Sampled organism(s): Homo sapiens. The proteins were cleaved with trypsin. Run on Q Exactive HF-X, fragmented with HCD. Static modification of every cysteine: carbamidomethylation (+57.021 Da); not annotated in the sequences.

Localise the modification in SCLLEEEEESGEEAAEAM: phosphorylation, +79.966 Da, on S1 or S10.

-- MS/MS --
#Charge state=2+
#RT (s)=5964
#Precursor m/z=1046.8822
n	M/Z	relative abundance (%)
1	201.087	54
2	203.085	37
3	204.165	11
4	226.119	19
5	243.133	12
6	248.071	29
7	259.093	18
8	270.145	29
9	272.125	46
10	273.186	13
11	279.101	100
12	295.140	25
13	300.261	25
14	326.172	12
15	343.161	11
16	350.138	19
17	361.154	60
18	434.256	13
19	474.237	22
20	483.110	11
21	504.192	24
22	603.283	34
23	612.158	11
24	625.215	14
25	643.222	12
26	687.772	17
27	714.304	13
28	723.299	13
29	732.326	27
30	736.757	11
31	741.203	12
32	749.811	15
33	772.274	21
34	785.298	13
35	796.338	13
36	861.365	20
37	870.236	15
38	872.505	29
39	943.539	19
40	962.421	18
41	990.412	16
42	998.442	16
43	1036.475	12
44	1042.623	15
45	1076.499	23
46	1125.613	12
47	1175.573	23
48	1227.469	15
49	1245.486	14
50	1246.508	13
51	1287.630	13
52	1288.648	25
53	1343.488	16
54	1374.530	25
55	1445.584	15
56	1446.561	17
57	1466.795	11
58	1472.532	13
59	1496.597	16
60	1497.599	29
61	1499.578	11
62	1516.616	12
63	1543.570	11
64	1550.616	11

The modification must be on S10, not on S1, to fit b2 at 248.071, b3 at 361.154 and b5 at 603.283. Answer: S10 (SCLLEEEEES(ph)GEEAAEAM).

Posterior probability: 98%
Peak annotations: 203.09 y2-H2O, 248.07 b2, 272.13 int EAA, 343.16 int AAEA, 350.14 y3, 361.15 b3, 474.24 b4, 483.11 int EES(ph)G, 603.28 b5, 714.30 b6-H2O, 732.33 b6, 861.37 b7, 962.42 a8, 990.41 b8, 1245.49 b11-H3PO4, 1343.49 b11, 1374.53 b12-H3PO4, 1472.53 b12